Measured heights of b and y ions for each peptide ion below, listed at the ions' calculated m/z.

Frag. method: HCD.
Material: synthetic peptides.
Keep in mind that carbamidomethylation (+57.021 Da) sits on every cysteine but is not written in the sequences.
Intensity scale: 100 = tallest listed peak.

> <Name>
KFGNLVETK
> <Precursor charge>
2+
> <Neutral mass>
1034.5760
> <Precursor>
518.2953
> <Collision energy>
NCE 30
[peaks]
147.113 -> I=22 y1+; 248.160 -> I=71 y2+; 276.171 -> I=8 b2+; 330.197 -> I=1 b6++; 333.192 -> I=2 b3+
377.203 -> I=18 y3+; 447.235 -> I=1 b4+; 454.248 -> I=1 y8++; 476.271 -> I=14 y4+; 560.319 -> I=8 b5+
589.356 -> I=7 y5+; 659.388 -> I=10 b6+; 703.398 -> I=6 y6+; 760.420 -> I=79 y7+; 788.430 -> I=32 b7+
889.478 -> I=13 b8+; 907.488 -> I=100 y8+

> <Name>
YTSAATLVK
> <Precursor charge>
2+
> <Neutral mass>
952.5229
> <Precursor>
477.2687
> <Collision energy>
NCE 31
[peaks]
147.113 -> I=45 y1+; 246.181 -> I=15 y2+; 265.118 -> I=20 b2+; 359.265 -> I=9 y3+; 460.313 -> I=8 y4+
531.350 -> I=16 y5+; 602.387 -> I=14 y6+; 689.419 -> I=100 y7+; 790.467 -> I=45 y8+

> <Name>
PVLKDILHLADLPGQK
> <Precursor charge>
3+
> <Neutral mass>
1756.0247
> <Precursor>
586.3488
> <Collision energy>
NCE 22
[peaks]
147.113 -> I=15 y1+; 197.128 -> I=45 b2+; 429.246 -> I=20 y4+; 458.784 -> I=65 b8++; 489.772 -> I=23 y9++
515.326 -> I=69 b9++; 542.330 -> I=23 y5+; 550.845 -> I=30 b10++; 553.334 -> I=11 b5+; 602.856 -> I=18 y11++
608.358 -> I=48 b11++; 657.357 -> I=28 y6+; 664.900 -> I=25 b12++; 724.417 -> I=30 y13++; 728.394 -> I=56 y7+
780.959 -> I=100 y14++; 805.967 -> I=23 b15++; 830.493 -> I=19 y15++; 841.478 -> I=34 y8+

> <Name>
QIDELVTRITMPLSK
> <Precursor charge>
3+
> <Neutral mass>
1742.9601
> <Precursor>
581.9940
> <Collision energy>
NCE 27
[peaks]
147.113 -> I=10 y1+; 234.145 -> I=9 y2+; 242.150 -> I=7 b2+; 444.282 -> I=12 y4+; 473.281 -> I=3 y8++
523.805 -> I=30 y9++; 573.339 -> I=76 y10++; 575.322 -> I=8 y5+; 629.881 -> I=60 y11++; 676.370 -> I=8 y6+
694.403 -> I=26 y12++; 751.916 -> I=100 y13++; 789.454 -> I=3 y7+; 799.420 -> I=4 b7+; 799.435 -> I=4 b14++
808.458 -> I=9 y14++